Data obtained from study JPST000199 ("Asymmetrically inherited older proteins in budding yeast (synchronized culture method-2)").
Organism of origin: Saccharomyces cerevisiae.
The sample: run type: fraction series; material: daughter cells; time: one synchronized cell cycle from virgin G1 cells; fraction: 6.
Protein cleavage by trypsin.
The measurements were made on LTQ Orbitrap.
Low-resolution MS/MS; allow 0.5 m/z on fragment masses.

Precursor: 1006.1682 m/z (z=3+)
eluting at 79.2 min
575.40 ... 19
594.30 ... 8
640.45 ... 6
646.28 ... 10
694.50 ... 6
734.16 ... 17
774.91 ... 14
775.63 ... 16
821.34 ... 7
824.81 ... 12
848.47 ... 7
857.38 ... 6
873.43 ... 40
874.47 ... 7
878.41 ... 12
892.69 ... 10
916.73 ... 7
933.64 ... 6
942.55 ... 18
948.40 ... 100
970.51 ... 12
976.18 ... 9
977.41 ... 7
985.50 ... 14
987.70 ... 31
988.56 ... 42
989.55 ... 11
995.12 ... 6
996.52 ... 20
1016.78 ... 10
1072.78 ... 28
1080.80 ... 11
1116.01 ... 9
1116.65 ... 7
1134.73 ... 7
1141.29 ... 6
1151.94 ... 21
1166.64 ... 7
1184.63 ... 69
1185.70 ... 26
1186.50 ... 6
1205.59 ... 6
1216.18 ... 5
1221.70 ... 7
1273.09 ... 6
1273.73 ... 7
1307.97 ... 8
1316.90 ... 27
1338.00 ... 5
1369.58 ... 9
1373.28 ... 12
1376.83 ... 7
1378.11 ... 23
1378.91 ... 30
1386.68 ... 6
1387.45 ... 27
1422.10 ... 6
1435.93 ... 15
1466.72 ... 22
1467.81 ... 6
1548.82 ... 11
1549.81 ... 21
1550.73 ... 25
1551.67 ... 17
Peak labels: 575.40 y5, 646.28 y6, 873.43 y8, 988.56 y9, 1184.63 y11, 1466.72 y14, 734.16 y14^2, 1016.78 y19^2, 1080.80 y20^2, 1116.01 y21^2, 1151.94 y22^2, 1216.18 y23^2, 1273.09 y24^2, 1316.90 y25^2, 878.41 y25^3, 1373.28 y26^2, 948.40 y27^3, 857.38 b9, 985.50 b10, 1550.73 b15, 824.81 b16^2, 1072.78 b21^2, 1221.70 b24^2, 1378.11 b27^2, 1435.93 b28^2, 970.51 y9-H2O, 1166.64 y11-H2O, 1386.68 b14-NH3, 874.47 y8+i, 989.55 y9+i, 1185.70 y11+i, 1467.81 y14+i, 1551.67 b15+i
Proposed sequence: SSPISNEAAKPSFSFPGKPVDVQAPTDDK
ID confidence: very strong, 99%
PTMs: none
Molecular formula: C133H206N34O46
Calculated monoisotopic mass: 3015.4825 Da
Cleavages seen: 18 of 28
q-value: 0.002
Stretches of unproven order: P11-F15, G17-K18, P19-V20, V22-Q23, P25-D27